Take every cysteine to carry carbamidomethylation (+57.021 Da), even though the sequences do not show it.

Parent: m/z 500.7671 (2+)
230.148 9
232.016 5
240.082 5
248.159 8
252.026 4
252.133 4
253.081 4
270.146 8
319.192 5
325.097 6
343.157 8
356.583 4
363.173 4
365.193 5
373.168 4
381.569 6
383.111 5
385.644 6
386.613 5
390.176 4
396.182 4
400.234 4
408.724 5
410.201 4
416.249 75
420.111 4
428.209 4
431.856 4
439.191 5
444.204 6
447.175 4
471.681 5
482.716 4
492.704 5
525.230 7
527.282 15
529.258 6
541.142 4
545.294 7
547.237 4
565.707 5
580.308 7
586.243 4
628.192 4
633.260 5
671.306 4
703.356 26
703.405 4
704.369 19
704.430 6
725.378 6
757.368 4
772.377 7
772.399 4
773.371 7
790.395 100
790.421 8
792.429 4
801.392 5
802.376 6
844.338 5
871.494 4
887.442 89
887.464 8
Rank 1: LPSSAEPATK
Assignment confidence: very strong, 99%
Alternative assignments: none close
Mods: none
Chemical formula: C43H73N11O16
Precursor mass error: -4.0 ppm
Matched intensity: 59%
Observed mass: 999.520 Da
Peak annotations: {"y(2)-H2O+": 230.148, "y(2)+": 248.159, "internal PAT-H2O": 252.133, "internal PAT": 270.146, "y(3)+": 319.192, "internal PSSA": 343.157, "y(4)+": 416.249, "y(5)-H2O+": 527.282, "y(5)+": 545.294, "y(7)+": 703.356, "y(8)-H2O+": 772.377, "y(8)-NH3+": 773.371, "y(8)+": 790.395, "y(9)+": 887.442}

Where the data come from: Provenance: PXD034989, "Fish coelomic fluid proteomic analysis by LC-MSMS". Protease for the digest: trypsin. The mass spectrometer was timsTOF Pro.